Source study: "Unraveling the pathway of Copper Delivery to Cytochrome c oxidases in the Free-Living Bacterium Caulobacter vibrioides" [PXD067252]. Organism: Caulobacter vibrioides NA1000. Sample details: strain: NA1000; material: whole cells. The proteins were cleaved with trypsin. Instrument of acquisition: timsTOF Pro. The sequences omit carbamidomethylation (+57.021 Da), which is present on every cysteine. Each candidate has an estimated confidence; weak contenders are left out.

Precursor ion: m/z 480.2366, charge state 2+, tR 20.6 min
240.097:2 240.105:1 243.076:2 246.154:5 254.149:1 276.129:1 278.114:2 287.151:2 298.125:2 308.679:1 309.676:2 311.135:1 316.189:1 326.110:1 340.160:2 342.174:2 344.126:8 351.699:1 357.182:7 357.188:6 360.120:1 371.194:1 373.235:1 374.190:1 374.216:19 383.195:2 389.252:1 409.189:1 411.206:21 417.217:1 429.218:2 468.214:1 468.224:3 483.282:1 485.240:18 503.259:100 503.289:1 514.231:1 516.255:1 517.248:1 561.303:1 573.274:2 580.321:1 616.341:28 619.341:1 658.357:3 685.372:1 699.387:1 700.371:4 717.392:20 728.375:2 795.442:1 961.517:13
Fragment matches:
246.154,y_2+
374.216,y_3+
503.259,y_4+
616.341,y_5+
308.679,y_5++
717.392,y_6+
243.076,b_2+
344.126,b_3+
357.188,y_3-NH3+
485.240,y_4-H2O+
699.387,y_6-H2O+
700.371,y_6-NH3+
371.194,internal IEQ
Call: [Glu->pyro-Glu]-EMTIEQAR
Confidence: likely, 75%
Competing matches: none
Measured neutral mass: 958.459 Da